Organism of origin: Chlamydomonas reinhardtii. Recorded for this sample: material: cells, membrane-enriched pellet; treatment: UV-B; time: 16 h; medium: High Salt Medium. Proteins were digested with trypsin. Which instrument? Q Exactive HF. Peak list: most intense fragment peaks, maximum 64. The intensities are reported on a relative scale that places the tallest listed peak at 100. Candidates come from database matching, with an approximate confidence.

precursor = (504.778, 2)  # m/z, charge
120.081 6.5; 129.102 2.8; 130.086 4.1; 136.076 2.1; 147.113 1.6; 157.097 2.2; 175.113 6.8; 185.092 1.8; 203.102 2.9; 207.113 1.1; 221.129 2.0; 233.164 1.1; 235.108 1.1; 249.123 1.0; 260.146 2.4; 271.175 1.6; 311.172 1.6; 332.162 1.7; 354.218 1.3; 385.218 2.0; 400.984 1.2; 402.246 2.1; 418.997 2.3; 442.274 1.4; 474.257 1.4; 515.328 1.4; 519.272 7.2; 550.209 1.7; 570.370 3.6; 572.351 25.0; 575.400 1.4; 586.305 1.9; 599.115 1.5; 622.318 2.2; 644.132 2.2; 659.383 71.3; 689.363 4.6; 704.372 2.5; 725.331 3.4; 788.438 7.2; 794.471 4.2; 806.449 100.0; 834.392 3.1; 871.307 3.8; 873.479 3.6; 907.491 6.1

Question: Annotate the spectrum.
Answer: 402.246 [y3+], 515.328 [y4+], 572.351 [y5+], 659.383 [y6+], 806.449 [y7+], 907.491 [y8+], 203.102 [b2+], 271.175 [y2-NH3+], 385.218 [y3-NH3+], 788.438 [y7-H2O+], 185.092 [b2-H2O+], 332.162 [b3-H2O+], 207.113 [internal-FS-CO], 221.129 [internal-TF-CO], 235.108 [internal-FS], 249.123 [internal-TF], 120.081 [immonium F]

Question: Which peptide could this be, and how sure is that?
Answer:
1. TTFSGLNIR (firm, 99%)

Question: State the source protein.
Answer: FAS1 domain-containing protein (CHLRE_09g393450v5, A0A2K3DDB9), residues 74 to 82 (not unique: other genes encoding it, 1).

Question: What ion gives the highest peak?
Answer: m/z 806.449 = y7+; the last 7 residues (FSGLNIR), charge 1+.

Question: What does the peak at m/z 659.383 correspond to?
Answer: The annotation at m/z 659.383 is y6+, which stands for the last 6 residues (SGLNIR), charge 1+.

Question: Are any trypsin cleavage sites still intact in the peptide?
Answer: No.